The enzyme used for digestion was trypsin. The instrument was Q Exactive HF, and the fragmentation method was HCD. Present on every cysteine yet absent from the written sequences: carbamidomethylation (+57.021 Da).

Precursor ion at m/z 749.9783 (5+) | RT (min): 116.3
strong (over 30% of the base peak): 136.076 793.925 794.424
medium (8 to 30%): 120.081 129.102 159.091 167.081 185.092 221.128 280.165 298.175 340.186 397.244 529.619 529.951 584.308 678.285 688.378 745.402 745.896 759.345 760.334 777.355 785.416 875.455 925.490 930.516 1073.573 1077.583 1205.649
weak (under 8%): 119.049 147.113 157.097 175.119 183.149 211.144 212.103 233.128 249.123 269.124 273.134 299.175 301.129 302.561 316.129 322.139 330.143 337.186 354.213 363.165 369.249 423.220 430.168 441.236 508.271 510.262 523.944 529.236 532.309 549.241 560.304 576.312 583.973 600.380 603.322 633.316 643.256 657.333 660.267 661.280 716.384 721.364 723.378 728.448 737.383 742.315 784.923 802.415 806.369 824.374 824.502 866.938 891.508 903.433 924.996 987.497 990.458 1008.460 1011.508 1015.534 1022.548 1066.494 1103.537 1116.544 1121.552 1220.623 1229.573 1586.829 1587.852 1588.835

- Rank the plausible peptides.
  TFNWEVPLETGYYPSLVYPNGLQFPTRPNFAK (prob. 0.99)

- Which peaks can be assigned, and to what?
  147.113: y1+ | 576.312: y5+ | 930.516: y8+ | 1077.583: y9+ | 1205.649: y10+ | 603.322: y10++ | 688.378: y12++ | 745.402: y13++ | 1586.829: y14+ | 793.925: y14++ | 529.619: y14+++ | 875.455: y15++ | 583.973: y15+++ | 924.996: y16++ | 1073.573: y19++ | 249.123: b2+ | 363.165: b3+ | 549.241: b4+ | 678.285: b5+ | 777.355: b6+ | 987.497: b8+ | 1116.544: b9+ | 129.102: y1-H2O+ | 784.923: y14-H2O++ | 785.416: y14-NH3++ | 866.938: y15-NH3++ | 759.345: b6-H2O+ | 760.334: b6-NH3+ | 221.128: a2+ | 157.097: internal PS-CO | 167.081: internal PS-H2O | 183.149: internal PL-CO | 185.092: internal PS | 211.144: internal PL | 212.103: internal PN | 269.124: internal PNG | 273.134: internal NW-CO | 280.165: internal PSL-H2O | 298.175: internal PSL | 301.129: internal NW | 316.129: internal WE | 322.139: internal TGY | 340.186: internal PLE | 397.244: internal PSLV | 430.168: internal NWE | 441.236: internal PLET | 529.236: internal NWEV | 560.304: internal PSLVY | 657.333: internal PNGLQF | 120.081: immonium F | 136.076: immonium Y | 159.091: immonium W | 529.951: y14+++ 13C | 584.308: y15+++ 13C | 794.424: y14++ 13C | 925.490: y16++ 13C